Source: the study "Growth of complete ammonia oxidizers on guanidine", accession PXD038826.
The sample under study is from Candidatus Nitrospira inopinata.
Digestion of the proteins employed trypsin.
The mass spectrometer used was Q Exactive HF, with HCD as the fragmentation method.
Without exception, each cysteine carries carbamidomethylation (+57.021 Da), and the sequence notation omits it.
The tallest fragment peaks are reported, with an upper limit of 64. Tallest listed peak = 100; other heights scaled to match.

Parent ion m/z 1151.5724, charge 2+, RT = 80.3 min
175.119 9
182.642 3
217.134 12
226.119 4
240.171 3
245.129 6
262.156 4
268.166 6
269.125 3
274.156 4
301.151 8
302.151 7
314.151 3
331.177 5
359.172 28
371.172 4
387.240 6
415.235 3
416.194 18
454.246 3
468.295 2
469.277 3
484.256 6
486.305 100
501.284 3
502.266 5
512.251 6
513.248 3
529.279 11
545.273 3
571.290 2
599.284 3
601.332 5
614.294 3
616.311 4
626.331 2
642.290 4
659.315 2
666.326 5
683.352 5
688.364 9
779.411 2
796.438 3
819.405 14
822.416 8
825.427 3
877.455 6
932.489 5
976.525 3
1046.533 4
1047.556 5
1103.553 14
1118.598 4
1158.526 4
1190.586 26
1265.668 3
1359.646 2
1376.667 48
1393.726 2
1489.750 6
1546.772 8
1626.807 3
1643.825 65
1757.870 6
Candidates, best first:
- [Carbamyl]-SLGPFNPGIWSGNIMSDPTLR (fair, 80%)
- anything else (speculative, 20%)
Explained peaks: y4 = 486.305; y15 = 1643.825; y12 = 1376.667; int. PFN = 359.172; y11 = 1190.586; int. GPFN = 416.194; y10 = 1103.553; y7 = 819.405; int. PF-28 = 217.134; y1 = 175.119; y6 = 688.364; y15(2+) = 822.416; b3 = 301.151; y14 = 1546.772; int. GPF = 302.151; y16 = 1757.870; int. PF = 245.129; y13 = 1489.750; int. LGP = 268.166; y8 = 932.489; y5 = 601.332; b2-18 = 226.119; b6-17 = 642.290; y9 = 1046.533; y4-17 = 469.277; y15-17 = 1626.807; b5 = 545.273; int. PGIW = 454.246; int. NPG = 269.125; int. PFNPG = 513.248; int. LGPF = 415.235; y12-17 = 1359.646; y4-18 = 468.295; int. PFNPGI = 626.331; b6 = 659.315